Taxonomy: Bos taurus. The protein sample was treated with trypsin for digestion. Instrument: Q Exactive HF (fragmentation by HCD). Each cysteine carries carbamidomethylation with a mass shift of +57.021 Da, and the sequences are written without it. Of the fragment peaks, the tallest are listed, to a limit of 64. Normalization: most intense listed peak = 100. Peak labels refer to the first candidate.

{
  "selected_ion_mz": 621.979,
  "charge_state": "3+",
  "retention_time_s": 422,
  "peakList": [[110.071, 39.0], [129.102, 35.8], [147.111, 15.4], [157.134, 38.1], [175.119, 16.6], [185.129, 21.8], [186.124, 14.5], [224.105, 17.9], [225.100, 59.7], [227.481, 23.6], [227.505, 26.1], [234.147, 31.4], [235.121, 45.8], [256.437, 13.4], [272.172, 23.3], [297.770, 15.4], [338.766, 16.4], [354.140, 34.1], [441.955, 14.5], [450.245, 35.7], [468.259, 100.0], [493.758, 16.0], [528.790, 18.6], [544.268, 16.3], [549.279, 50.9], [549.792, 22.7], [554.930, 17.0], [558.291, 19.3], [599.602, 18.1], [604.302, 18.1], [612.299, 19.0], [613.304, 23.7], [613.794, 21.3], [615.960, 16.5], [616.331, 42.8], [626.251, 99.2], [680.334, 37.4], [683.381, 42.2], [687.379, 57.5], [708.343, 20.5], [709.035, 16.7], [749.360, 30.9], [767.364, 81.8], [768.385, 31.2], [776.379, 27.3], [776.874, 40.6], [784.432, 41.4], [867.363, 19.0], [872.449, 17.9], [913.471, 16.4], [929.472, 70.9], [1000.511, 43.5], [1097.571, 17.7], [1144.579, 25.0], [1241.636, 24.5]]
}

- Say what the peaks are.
  468.259 y4+; 767.364 b7+; 549.279 y10++; 1000.511 y9+; 683.381 y6+; 784.432 y7+; 776.874 y14++ isotope; 110.071 H immonium; 157.134 a2+; 680.334 b6+; 129.102 y1-H2O+; 450.245 b4+; 234.147 y2+; 749.360 b7-H2O+; 776.379 y14++; 185.129 b2+; 1097.571 y10+; 913.471 y8+; 147.111 y1+

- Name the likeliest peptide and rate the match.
    ALQHTESPSETSKPHSK: very high

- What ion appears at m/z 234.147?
  m/z 234.147 is identified as y2+, representing the last 2 residues (SK), charge 1+.

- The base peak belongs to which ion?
  The identity of the m/z 468.259 peak is y4+: the last 4 residues (PHSK), charge 1+.

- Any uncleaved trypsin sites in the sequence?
  No missed cleavages.